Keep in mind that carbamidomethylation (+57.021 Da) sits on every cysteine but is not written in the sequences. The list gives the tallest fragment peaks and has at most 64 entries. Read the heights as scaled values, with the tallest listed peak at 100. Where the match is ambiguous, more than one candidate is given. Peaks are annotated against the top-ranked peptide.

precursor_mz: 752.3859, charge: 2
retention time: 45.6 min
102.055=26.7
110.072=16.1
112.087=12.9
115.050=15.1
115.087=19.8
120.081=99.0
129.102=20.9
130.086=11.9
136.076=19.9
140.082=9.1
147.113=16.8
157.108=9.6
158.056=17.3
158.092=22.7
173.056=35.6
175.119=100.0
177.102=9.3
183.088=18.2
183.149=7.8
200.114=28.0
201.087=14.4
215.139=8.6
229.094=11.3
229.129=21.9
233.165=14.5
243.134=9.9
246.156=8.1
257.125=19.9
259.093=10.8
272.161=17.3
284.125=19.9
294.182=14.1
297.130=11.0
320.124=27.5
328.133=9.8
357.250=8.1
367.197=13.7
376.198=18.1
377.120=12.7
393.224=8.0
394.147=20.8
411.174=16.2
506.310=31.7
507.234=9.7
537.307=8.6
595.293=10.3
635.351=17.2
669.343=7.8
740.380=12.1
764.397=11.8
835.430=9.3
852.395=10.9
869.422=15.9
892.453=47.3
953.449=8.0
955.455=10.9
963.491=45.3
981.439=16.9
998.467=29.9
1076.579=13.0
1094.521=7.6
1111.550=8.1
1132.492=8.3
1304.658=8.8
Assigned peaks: y1 +R at 175.12; y2 +A at 246.16; y3 +F at 393.22; y4 +L at 506.31; y5 +E at 635.35; y6 +E at 764.40; y7 +A at 835.43; y8 +G at 892.45; y9 +A at 963.49; y10 +L at 1076.58; y12 +NN at 1304.66; b1 +(+43.01)-R at 200.11; b6 at 669.34; b7 +A at 740.38; b8 +E at 869.42; b9 +E at 998.47; b10 +L at 1111.55; y1-18 at 157.11; y1-17 at 158.09; y2-17 at 229.13; y3-17 at 376.20; b2-17 at 297.13; b3-17 at 411.17; b5-17 at 595.29; b8-17 at 852.40; b9-17 at 981.44; b10-17 at 1094.52; int(AE) at 201.09; int(EL-28) at 215.14; int(NN) at 229.09; int(EL) at 243.13; int(EE) at 259.09; Imm-E at 102.06; Imm-R-17 at 112.09; Imm-F at 120.08
Putative peptide: (+43.01)-RNNLAGAEELFAR
ID confidence: confident, 99%
PTMs: carbamylation on the N-terminus; Calculated monoisotopic mass: 1502.7590 Da; Explained intensity: 63%; Source protein: Clathrin heavy chain 1 (CLTC, Q00610); Protein positions: 354-366; Organism: Homo sapiens; Measured neutral mass: 1502.757 Da; Order not fixed by the main ion series: none

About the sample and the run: Sample from Homo sapiens. The method of fragmentation was HCD.